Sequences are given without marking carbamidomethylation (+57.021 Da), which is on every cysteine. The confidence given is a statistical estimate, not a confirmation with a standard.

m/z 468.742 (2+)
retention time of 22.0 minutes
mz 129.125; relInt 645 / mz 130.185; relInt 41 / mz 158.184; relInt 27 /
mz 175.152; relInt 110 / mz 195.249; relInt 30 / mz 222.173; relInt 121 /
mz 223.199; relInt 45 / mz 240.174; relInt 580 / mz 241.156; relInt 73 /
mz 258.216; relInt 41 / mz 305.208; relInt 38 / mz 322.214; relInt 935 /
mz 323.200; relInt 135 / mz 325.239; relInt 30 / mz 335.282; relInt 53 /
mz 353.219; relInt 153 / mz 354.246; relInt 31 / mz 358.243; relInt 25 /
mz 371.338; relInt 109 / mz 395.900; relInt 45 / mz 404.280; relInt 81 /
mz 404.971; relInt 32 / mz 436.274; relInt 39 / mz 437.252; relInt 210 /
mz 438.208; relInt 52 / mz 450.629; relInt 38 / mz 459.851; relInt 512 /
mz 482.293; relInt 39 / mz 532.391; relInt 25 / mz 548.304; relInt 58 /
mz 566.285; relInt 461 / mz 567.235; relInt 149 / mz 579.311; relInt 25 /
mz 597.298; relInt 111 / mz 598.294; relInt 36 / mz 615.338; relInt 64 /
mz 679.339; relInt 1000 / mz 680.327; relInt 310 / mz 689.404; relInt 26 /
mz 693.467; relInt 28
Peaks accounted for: 679.339 -> y5, 353.219 -> b3-H2O, 597.298 -> b5-H2O
Best match: EKIEDFR
Confidence in the match: 60%

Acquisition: Conditions of this sample: run type: standard. Fragmentation mode: HCD. Sample: chemically synthesised peptides.